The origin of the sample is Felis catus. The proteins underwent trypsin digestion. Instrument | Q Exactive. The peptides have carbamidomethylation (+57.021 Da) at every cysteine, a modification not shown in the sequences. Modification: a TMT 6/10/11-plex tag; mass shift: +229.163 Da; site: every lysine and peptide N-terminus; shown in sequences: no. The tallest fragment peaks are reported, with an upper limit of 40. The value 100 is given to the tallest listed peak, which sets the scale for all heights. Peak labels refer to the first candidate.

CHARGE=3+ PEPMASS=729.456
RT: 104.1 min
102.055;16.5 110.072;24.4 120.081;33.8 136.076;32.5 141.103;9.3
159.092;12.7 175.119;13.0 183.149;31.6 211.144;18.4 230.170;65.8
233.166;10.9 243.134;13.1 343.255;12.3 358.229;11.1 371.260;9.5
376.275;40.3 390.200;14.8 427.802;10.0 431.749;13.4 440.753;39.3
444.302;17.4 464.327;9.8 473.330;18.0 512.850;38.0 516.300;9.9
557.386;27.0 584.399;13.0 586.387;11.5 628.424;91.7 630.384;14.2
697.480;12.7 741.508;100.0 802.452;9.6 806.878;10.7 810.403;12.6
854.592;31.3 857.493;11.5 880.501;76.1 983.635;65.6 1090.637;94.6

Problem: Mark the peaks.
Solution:
mz,ion
175.119,y1 +R
880.501,y8
440.753,y8^2+
1090.637,y10 +PL
343.255,b1 +I
444.302,b2 +T
557.386,b3 +I
628.424,b4 +A
741.508,b5 +L
854.592,b6 +L
983.635,b7 +E
431.749,y8-H2O^2+
183.149,IP-CO internal
211.144,IP internal
243.134,LE internal
102.055,immonium E
110.072,immonium H
230.170,whole tag

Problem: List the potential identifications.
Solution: ITIALLEIPLPATHTVVR, 0.99

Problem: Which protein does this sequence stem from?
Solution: Alpha-2-macroglobulin (A2M, A0ABI7YCN6), residues 1095 to 1112.

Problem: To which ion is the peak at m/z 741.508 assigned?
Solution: m/z 741.508 = b5; the first 5 residues (ITIAL), charge 1+.